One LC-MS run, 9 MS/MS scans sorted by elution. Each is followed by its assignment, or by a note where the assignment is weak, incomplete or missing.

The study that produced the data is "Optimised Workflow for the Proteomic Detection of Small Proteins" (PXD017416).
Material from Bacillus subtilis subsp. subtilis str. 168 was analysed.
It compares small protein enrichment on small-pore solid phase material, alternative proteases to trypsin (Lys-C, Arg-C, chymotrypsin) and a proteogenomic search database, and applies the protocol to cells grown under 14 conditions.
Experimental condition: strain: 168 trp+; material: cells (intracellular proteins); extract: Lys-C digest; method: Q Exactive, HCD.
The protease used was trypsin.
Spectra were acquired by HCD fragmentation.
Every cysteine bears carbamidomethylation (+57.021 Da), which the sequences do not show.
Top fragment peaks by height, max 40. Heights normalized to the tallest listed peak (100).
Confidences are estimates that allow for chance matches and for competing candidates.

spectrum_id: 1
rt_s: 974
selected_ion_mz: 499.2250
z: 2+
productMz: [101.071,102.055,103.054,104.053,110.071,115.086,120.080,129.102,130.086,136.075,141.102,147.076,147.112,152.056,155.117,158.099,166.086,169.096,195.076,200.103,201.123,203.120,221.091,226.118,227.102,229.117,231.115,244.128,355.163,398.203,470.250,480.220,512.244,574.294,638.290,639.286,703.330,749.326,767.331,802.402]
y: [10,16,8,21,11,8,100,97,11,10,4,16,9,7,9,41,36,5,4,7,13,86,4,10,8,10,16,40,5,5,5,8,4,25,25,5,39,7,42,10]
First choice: MVEGTARSM[Oxidation], uncertain
Explained peaks: a2 (203.120), y7 (767.331), y6 (638.290), y6-CH4SO (574.294), imm M (104.053), b2 (231.115), imm E (102.055), y8-CH4SO (802.402), y4 (480.220), y7-H2O (749.326)

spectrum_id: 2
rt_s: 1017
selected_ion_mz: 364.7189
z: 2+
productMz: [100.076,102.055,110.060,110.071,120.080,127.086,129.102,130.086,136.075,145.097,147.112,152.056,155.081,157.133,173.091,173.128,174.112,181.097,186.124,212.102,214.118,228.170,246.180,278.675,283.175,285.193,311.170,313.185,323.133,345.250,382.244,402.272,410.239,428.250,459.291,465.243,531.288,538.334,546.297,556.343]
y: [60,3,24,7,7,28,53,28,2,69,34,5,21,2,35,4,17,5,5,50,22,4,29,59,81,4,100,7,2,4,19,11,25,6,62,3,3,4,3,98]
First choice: ATPGGVVK, secure
Chemical formula: C32H57N9O10; Precursor mass error: +0.6 ppm
Explained peaks: int PGGV (311.170), y6 (556.343), a2 (145.097), y5 (459.291), y6++ (278.675), y1-H2O (129.102), int PGG (212.102), b2 (173.091), y1 (147.112), y2 (246.180), y1-NH3 (130.086), int PGGVV (410.239), int GGV (214.118), b2-H2O (155.081), y4 (402.272), int GGVV (313.185), y2-H2O (228.170), y3 (345.250), b6-H2O (465.243)

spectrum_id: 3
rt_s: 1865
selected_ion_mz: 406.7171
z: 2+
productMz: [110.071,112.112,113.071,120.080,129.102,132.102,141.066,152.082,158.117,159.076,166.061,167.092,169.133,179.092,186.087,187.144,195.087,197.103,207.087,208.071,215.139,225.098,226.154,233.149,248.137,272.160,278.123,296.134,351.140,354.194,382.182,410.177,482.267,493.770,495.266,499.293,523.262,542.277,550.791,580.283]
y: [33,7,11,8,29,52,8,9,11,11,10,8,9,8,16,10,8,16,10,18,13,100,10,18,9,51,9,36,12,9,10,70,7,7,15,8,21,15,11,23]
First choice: SHANIGTI, secure
Chemical formula: C34H57N11O12; Precursor mass error: +1.0 ppm
Explained peaks: b2 (225.098), b4 (410.177), y1 (132.102), y3-H2O (272.160), b3 (296.134), imm H (110.071), b6 (580.283), b5 (523.262), y2 (233.149), int AN (186.087), a2 (197.103), a5 (495.266), y2-H2O (215.139), int GT (159.076), a4 (382.182), b2-H2O (207.087), b3-H2O (278.123), y7-H2O++ (354.194), int GT-H2O (141.066)

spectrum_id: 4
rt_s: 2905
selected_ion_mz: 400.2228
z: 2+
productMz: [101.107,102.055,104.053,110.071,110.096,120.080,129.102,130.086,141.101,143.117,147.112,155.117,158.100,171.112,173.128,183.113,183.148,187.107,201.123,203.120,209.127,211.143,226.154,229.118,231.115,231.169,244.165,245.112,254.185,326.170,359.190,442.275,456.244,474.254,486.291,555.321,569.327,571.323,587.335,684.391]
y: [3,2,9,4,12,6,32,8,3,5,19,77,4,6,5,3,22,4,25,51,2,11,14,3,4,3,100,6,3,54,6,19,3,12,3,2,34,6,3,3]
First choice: VMPLDPK, probable
Chemical formula: C36H62N8O10S; Precursor mass error: +0.1 ppm
Explained peaks: y2 (244.165), int PLD (326.170), a2 (203.120), y5 (569.327), y1-H2O (129.102), y1 (147.112), y2-H2O (226.154), imm M (104.053), y1-NH3 (130.086), y3 (359.190), b2 (231.115), imm K (101.107)

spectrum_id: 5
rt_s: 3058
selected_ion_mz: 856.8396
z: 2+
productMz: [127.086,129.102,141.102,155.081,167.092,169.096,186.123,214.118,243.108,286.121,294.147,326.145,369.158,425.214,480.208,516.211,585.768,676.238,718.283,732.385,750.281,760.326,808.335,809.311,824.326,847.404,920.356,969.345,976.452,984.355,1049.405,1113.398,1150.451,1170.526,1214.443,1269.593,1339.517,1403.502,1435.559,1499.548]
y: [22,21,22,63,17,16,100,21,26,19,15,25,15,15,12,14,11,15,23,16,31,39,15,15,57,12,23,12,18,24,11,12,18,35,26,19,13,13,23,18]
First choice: NVPGMTECPSCGEM[Oxidation]K, secure
Chemical formula: C66H109N19O26S4; Precursor mass error: -1.6 ppm
Explained peaks: a2 (186.123), y7 (824.326), y7-CH4SO (760.326), y13++ (750.281), y10 (1214.443), y8 (984.355), y13-CH4SO++ (718.283), y8-CH4SO (920.356), y13-CH4SO (1435.559), y1-H2O (129.102), b2 (214.118), int PGM (286.121), y13 (1499.548), y10-CH4SO (1150.451), int PGMTEC (676.238), y2 (294.147), int PGMTE (516.211), y4 (480.208), y9 (1113.398), y9-CH4SO (1049.405)

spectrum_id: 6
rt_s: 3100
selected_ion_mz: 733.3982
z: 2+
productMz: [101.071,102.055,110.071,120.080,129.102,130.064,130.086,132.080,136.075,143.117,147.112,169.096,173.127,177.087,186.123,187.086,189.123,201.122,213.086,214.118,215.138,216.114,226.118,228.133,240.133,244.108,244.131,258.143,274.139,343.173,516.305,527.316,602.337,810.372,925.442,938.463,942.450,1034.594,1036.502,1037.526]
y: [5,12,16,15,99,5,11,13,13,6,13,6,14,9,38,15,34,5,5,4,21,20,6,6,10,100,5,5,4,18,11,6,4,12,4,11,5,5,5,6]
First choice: LEGKVKWFNSEK isolated at M+1, probable
Chemical formula: C68H105N17O19
Explained peaks: y1-H2O (129.102), a2 (215.138), imm F (120.080), y1 (147.112), imm E (102.055), y6 (810.372), y7 (938.463), y1-NH3 (130.086), y8 (1037.526), b5 (527.316), y2-H2O (258.143)

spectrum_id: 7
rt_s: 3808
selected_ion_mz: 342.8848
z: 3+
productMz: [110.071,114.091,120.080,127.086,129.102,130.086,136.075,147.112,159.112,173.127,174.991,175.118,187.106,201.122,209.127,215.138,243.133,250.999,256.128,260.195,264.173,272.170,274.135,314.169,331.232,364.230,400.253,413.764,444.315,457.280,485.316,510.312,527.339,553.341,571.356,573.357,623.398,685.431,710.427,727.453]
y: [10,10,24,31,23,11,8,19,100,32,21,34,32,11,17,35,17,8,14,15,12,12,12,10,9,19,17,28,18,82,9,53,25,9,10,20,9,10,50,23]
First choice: ISVSLPRVR, secure
Chemical formula: C45H83N15O12; Precursor mass error: -1.9 ppm
Explained peaks: int SV-CO (159.112), y8++ (457.280), y4-NH3 (510.312), y6-NH3 (710.427), y1 (175.118), int SV (187.106), a2 (173.127), y7++ (413.764), y4 (527.339), y6 (727.453), y6++ (364.230), y4++ (264.173), b2 (201.122), y5-NH3 (623.398)

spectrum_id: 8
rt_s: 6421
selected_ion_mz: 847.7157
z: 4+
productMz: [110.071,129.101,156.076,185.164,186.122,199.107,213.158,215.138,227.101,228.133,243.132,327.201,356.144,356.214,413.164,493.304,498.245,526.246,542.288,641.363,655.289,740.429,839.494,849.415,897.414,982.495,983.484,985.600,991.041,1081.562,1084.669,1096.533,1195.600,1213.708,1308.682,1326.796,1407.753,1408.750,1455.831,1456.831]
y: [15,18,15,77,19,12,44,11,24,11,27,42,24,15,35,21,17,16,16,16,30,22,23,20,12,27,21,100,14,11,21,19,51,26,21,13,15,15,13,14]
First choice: VLNVGYSHPVEIVPEEGIEIEVPSQTKVVVK, probable
Chemical formula: C154H251N37O48; Precursor mass error: -0.0 ppm
Explained peaks: y9 (985.600), a2 (185.164), b11 (1195.600), b2 (213.158), b3 (327.201), int PEEG (413.164), int PEEGIE (655.289), int EI (243.132), y11 (1213.708), int PE (227.101), int PEE (356.144), y9++ (493.304), b12 (1308.682), y10 (1084.669), y1-H2O (129.101), int PEEGI (526.246), int PSQTK (542.288), int IEI (356.214), b13 isotope (1408.750), imm H (110.071), b13 (1407.753), y13 isotope (1456.831), y18++ (991.041), y12 (1326.796), y13 (1455.831), int PE-CO (199.107), int LN (228.133), int EI-CO (215.138)

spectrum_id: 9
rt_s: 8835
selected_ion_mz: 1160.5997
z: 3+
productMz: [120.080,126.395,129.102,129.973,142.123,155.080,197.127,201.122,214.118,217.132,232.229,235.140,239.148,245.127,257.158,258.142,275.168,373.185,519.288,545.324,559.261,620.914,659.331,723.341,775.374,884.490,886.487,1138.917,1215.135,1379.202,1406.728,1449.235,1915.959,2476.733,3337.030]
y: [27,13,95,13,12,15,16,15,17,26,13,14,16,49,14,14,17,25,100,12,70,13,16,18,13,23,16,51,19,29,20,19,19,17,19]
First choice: VRGMDIVIVTTANTDEEARELLTQVGM[Oxidation]PFQK isolated at M+2, uncertain
Explained peaks: y4 (519.288), y1-H2O (129.102), b5 (559.261), b2-NH3++ (120.080), int PFQ (373.185), b8 (884.490), y12 (1406.728), y6 (723.341), y2 (275.168), b2-NH3 (239.148), y2-H2O (257.158), y2-NH3 (258.142)